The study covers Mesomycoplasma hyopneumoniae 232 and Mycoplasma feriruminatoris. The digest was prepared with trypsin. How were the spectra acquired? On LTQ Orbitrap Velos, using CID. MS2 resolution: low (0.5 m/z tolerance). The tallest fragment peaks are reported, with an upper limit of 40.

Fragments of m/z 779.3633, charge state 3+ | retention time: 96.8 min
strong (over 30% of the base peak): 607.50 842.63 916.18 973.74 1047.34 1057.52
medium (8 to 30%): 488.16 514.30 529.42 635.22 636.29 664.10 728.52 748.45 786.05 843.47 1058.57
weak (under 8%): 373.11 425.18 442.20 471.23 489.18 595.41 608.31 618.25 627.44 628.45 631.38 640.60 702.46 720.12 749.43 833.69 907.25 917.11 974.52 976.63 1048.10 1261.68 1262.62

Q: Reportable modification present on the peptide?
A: None to report.

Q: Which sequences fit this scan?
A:
#1 ENFDFIDELRPSYDLYDGK | secure

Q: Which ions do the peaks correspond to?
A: [(595.41, "y5"), (1057.52, "y9"), (529.42, "y9++"), (607.50, "y10++"), (664.10, "y11++"), (728.52, "y12++"), (786.05, "y13++"), (842.63, "y14++"), (916.18, "y15++"), (973.74, "y16++"), (1047.34, "y17++"), (640.60, "b10++"), (373.11, "b3-H2O"), (488.16, "b4-H2O"), (635.22, "b5-H2O"), (748.45, "b6-H2O"), (1261.68, "b10-H2O"), (631.38, "b10-H2O++"), (636.29, "b5-H2O 13C"), (749.43, "b6-H2O 13C"), (1058.57, "y9 13C"), (1262.62, "b10-H2O 13C")]

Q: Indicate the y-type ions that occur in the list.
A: y5, y9, y10, y11, y12, y13, y14, y15, y16 and y17.